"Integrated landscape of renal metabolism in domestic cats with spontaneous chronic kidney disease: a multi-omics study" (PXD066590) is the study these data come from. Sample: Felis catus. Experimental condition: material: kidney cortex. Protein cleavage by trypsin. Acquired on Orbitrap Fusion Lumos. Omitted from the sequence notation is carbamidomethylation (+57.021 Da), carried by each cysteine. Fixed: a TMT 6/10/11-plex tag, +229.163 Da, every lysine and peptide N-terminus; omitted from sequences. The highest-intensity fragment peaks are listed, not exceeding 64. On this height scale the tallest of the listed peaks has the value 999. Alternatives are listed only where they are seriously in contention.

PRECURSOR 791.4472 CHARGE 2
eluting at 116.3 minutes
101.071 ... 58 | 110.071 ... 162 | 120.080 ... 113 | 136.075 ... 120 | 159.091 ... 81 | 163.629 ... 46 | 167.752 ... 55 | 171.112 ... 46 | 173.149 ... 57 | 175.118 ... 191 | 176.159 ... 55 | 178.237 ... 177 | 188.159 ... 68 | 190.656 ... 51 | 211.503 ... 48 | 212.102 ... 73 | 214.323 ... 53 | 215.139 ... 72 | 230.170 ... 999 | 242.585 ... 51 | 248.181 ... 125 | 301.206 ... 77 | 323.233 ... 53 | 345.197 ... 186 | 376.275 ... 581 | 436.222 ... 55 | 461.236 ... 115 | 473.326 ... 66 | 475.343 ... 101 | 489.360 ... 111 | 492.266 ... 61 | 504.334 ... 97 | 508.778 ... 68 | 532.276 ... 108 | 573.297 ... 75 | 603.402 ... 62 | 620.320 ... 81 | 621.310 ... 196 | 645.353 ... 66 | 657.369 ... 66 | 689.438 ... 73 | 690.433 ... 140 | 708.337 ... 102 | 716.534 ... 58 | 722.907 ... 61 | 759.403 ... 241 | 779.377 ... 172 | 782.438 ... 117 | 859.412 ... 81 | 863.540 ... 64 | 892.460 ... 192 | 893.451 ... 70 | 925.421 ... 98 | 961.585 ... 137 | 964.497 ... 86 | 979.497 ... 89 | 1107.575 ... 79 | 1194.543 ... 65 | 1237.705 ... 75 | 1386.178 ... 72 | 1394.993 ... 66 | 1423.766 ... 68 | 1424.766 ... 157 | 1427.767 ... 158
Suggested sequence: DFESALSQVK
How sure: confident
Chemical formula: C65[13C]8H118N14[15N]2O22
Theoretical neutral mass: 1580.8816 Da
Intensity explained: 46%
Organism: Felis catus
Measured neutral mass: 1580.880 Da
Residues whose order the peaks leave open: none
Fragment assignments:
101.071 ... 58 Q immonium | 110.071 ... 162 ? | 120.080 ... 113 F immonium | 136.075 ... 120 ? | 159.091 ... 81 ? | 163.629 ... 46 ? | 167.752 ... 55 ? | 171.112 ... 46 ? | 173.149 ... 57 ? | 175.118 ... 191 ? | 176.159 ... 55 ? | 178.237 ... 177 ? | 188.159 ... 68 ? | 190.656 ... 51 ? | 211.503 ... 48 ? | 212.102 ... 73 ? | 214.323 ... 53 ? | 215.139 ... 72 ? | 230.170 ... 999 whole tag | 242.585 ... 51 ? | 248.181 ... 125 ? | 301.206 ... 77 ? | 323.233 ... 53 ? | 345.197 ... 186 b1 | 376.275 ... 581 y1 | 436.222 ... 55 ? | 461.236 ... 115 ? | 473.326 ... 66 ? | 475.343 ... 101 y2 | 489.360 ... 111 ? | 492.266 ... 61 b2 | 504.334 ... 97 ? | 508.778 ... 68 ? | 532.276 ... 108 ? | 573.297 ... 75 ? | 603.402 ... 62 y3 | 620.320 ... 81 ? | 621.310 ... 196 b3 | 645.353 ... 66 ? | 657.369 ... 66 ? | 689.438 ... 73 ? | 690.433 ... 140 y4 | 708.337 ... 102 b4 | 716.534 ... 58 ? | 722.907 ... 61 ? | 759.403 ... 241 ? | 779.377 ... 172 b5 | 782.438 ... 117 p-H2O^2+ | 859.412 ... 81 ? | 863.540 ... 64 ? | 892.460 ... 192 b6 | 893.451 ... 70 b6 M+1 | 925.421 ... 98 ? | 961.585 ... 137 y7 | 964.497 ... 86 ? | 979.497 ... 89 b7 | 1107.575 ... 79 ? | 1194.543 ... 65 ? | 1237.705 ... 75 y9 | 1386.178 ... 72 ? | 1394.993 ... 66 ? | 1423.766 ... 68 ? | 1424.766 ... 157 ? | 1427.767 ... 158 ?